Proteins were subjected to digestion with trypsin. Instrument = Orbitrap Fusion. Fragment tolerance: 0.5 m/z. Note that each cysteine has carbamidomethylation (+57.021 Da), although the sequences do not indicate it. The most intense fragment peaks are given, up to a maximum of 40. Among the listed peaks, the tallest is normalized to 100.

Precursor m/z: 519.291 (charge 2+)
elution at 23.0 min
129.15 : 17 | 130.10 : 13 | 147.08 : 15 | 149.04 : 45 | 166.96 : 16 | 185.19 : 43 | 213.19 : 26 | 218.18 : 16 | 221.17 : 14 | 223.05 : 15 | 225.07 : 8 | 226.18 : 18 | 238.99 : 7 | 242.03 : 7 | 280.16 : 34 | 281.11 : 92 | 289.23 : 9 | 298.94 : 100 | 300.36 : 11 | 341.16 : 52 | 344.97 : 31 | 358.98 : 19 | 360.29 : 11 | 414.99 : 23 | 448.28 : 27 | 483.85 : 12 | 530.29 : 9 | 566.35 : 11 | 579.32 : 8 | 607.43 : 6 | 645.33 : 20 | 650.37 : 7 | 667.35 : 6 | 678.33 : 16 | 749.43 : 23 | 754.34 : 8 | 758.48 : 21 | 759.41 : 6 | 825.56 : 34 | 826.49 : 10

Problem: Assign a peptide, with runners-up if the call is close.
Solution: AAHLDAVAAAK 0.99

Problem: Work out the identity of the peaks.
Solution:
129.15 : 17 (y1-H2O) | 130.10 : 13 (unknown) | 147.08 : 15 (y1) | 149.04 : 45 (unknown) | 166.96 : 16 (unknown) | 185.19 : 43 (unknown) | 213.19 : 26 (unknown) | 218.18 : 16 (y2) | 221.17 : 14 (unknown) | 223.05 : 15 (unknown) | 225.07 : 8 (unknown) | 226.18 : 18 (unknown) | 238.99 : 7 (unknown) | 242.03 : 7 (unknown) | 280.16 : 34 (b3) | 281.11 : 92 (unknown) | 289.23 : 9 (y3) | 298.94 : 100 (unknown) | 300.36 : 11 (unknown) | 341.16 : 52 (unknown) | 344.97 : 31 (unknown) | 358.98 : 19 (unknown) | 360.29 : 11 (y4) | 414.99 : 23 (unknown) | 448.28 : 27 (y9²⁺) | 483.85 : 12 (y10²⁺) | 530.29 : 9 (y6) | 566.35 : 11 (unknown) | 579.32 : 8 (b6) | 607.43 : 6 (unknown) | 645.33 : 20 (y7) | 650.37 : 7 (a7) | 667.35 : 6 (unknown) | 678.33 : 16 (b7) | 749.43 : 23 (b8) | 754.34 : 8 (unknown) | 758.48 : 21 (y8) | 759.41 : 6 (y8 isotope) | 825.56 : 34 (unknown) | 826.49 : 10 (unknown)

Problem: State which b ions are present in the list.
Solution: b3, b6, b7 and b8.

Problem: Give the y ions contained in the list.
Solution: y1, y2, y3, y4, y6, y7, y8, y9 and y10.

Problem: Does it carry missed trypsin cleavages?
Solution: The peptide contains none.